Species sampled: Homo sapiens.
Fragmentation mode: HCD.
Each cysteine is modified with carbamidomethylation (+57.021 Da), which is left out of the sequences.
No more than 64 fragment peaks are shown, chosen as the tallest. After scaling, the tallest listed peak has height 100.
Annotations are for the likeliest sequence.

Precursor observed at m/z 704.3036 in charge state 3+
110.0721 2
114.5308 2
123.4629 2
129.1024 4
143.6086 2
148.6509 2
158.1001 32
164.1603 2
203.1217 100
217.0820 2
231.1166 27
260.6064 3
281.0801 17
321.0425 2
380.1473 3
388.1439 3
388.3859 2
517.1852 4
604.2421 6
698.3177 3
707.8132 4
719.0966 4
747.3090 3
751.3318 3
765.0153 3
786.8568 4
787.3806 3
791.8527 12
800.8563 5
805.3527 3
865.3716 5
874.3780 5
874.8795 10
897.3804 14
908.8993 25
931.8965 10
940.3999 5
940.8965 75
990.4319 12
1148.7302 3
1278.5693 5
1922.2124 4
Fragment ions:
y2 +M(+15.99)D: 281.0801
y3 +V: 380.1473
y5 +HS: 604.2421
y16²⁺: 897.3804
y17²⁺ +S: 940.8965
y18²⁺ +V: 990.4319
b2 +MV: 231.1166
y2-CH4SO: 217.0820
y17-CH4SO²⁺: 908.8993
y17-H2O²⁺: 931.8965
a2: 203.1217
internal-SGQD: 388.1439
Imm-H: 110.0721
Best hit: MVSGQDESSDKEITHSVM(+15.99)D, 0.90
Modified residues: oxidation on M18
Elemental formula: C83H135N23O37S2
Calculated mass: 2109.8831 Da
Backbone bonds with an ion: 6 of 18
Organism: Homo sapiens
Precursor neutral mass: 2109.889 Da
Residues whose order the peaks leave open: G4-T14, H15-S16, M18-D19